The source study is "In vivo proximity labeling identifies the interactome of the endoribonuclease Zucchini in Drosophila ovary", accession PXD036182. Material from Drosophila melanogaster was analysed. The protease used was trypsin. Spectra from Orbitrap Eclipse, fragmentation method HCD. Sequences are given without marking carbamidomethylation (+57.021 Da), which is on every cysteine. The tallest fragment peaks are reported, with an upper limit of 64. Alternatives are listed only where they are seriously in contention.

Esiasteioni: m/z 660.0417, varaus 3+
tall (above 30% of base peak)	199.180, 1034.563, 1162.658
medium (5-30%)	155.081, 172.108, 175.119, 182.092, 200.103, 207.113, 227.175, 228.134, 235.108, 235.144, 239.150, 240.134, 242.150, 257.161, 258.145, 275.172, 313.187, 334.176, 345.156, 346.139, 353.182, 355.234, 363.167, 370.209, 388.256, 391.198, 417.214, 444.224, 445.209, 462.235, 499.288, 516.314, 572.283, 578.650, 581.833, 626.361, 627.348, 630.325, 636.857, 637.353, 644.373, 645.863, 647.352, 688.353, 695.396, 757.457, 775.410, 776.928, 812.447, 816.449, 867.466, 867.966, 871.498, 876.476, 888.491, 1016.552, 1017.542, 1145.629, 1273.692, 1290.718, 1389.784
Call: LIQAYVQKYNLQQLQK (almost certain)
Modifications: none
Monoisotopic mass: 1977.1047 Da
Precursor error: -0.7 ppm
Backbone bonds with an ion: 13 of 15
Observed mass: 1977.103 Da
Peaks accounted for:
- QA-CO internal, 172.108
- a2, 199.180
- QA internal, 200.103
- AY-CO internal, 207.113
- b2, 227.175
- VQ internal, 228.134
- AY internal, 235.108
- IQ internal, 242.150
- y2-H2O, 257.161
- y2-NH3, 258.145
- y2, 275.172
- IQA internal, 313.187
- AYV internal, 334.176
- b3, 355.234
- QAY internal, 363.167
- LQQ internal, 370.209
- y3, 388.256
- YVQ internal, 391.198
- QAYV internal, 462.235
- y4-NH3, 499.288
- y4, 516.314
- y9 2+, 581.833
- y5-NH3, 627.348
- y10-NH3 2+, 637.353
- y5, 644.373
- y10 2+, 645.863
- y11 2+, 695.396
- y6, 757.457
- y12 2+, 776.928
- y13 2+, 812.447
- y14-NH3 2+, 867.966
- y7, 871.498
- y14 2+, 876.476
- y8-NH3, 1017.542
- y8, 1034.563
- y9-NH3, 1145.629
- y9, 1162.658
- y10-NH3, 1273.692
- y10, 1290.718
- y11, 1389.784